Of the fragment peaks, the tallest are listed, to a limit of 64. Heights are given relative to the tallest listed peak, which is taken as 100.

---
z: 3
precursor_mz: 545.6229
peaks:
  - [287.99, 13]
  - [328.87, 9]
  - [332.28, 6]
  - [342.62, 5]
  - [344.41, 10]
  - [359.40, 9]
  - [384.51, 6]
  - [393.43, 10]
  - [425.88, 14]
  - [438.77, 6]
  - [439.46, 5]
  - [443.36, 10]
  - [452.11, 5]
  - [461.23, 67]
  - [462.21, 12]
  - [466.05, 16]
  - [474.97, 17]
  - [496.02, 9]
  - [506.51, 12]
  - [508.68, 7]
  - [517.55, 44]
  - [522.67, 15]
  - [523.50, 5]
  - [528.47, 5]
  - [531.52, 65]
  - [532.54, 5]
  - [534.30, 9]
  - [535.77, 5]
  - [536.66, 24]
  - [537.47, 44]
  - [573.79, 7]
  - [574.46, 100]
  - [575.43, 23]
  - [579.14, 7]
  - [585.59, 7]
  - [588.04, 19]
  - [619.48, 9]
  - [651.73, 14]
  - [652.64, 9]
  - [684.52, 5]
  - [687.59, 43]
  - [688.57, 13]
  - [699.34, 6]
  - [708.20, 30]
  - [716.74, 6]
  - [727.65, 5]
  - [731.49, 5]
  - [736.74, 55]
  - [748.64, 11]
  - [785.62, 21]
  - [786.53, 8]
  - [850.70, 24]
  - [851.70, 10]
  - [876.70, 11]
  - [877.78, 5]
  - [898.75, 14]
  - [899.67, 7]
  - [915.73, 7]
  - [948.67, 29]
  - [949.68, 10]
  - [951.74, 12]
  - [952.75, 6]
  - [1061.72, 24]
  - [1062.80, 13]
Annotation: 332.28 = y3 +QGK | 461.23 = y4 +E | 574.46 = y5 +I | 287.99 = y5^2 | 687.59 = y6 +L | 344.41 = y6^2 | 850.70 = y7 +Y | 425.88 = y7^2 | 951.74 = y8 +T | 651.73 = y11^2 +NHV | 708.20 = y12^2 +L | 736.74 = y13^2 +G | 684.52 = b6 | 785.62 = b7 +T | 393.43 = b7^2 | 948.67 = b8 +Y | 474.97 = b8^2 | 1061.72 = b9 +L | 531.52 = b9^2 | 588.04 = b10^2 +I | 716.74 = b12^2 +EQ | 443.36 = y4-H2O | 727.65 = y13-H2O^2 | 384.51 = b7-H2O^2 | 466.05 = b8-H2O^2 | 522.67 = b9-H2O^2 | 579.14 = b10-H2O^2 | 462.21 = y4 13C | 575.43 = y5 13C | 688.57 = y6 13C | 786.53 = b7 13C | 851.70 = y7 13C | 949.68 = b8 13C | 952.75 = y8 13C | 1062.80 = b9 13C
Plausible peptides:
#1 YGLNHVTYLIEQGK [99%]
Modified residues: none
Calculated mass: 1633.8464 Da
Explained intensity: 71%
Bonds covered: 10 of 13
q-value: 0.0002
Measured neutral mass: 1633.847 Da
Residues whose order the peaks leave open: N4-V6, G13-K14

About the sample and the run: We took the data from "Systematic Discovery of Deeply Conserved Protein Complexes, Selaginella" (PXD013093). Sample source (organism): Selaginella moellendorffii. Sample details: run type: fraction series; material: green tissue; extract: native protein extract, size exclusion chromatography; fraction: SEC fraction 04. Digestion of the proteins employed trypsin. The instrument was Orbitrap Fusion Lumos. The fragment scans are low resolution (about ±0.5 m/z).